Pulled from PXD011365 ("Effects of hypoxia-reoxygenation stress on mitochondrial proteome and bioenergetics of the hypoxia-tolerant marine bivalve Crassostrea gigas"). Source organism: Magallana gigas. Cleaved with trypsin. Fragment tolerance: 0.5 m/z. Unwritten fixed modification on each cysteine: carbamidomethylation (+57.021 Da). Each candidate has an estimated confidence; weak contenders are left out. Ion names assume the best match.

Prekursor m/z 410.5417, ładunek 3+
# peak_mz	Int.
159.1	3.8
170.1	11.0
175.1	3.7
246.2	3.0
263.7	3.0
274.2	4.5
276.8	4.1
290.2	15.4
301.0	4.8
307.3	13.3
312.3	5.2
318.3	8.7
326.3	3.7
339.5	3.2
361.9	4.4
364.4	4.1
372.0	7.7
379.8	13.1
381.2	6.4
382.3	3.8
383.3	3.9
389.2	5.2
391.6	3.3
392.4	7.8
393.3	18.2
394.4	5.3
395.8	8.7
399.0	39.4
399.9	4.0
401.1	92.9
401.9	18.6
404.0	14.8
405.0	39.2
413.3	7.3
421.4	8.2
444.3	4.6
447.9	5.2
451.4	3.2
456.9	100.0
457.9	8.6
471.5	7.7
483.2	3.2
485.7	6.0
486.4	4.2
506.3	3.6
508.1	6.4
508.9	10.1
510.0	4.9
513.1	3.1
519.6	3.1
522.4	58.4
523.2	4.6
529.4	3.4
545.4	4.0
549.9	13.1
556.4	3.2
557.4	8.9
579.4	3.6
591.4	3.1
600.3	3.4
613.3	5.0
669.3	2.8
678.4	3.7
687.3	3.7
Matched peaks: 175.1 = y1, 290.2 = a2, 307.3 = y5^2, 312.3 = y2, 318.3 = b2, 389.2 = b3, 405.0 = p-18^3, 413.3 = y3, 421.4 = y7^2, 456.9 = y8^2, 522.4 = y9^2, 613.3 = y5
Ranked matches:
1. WMAVESLTHR | 99%
Modifications: none
Calculated monoisotopic mass: 1228.6023 Da
Mass error: +0.8 ppm
Share of listed intensity explained: 39%
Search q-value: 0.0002
Precursor neutral mass: 1228.603 Da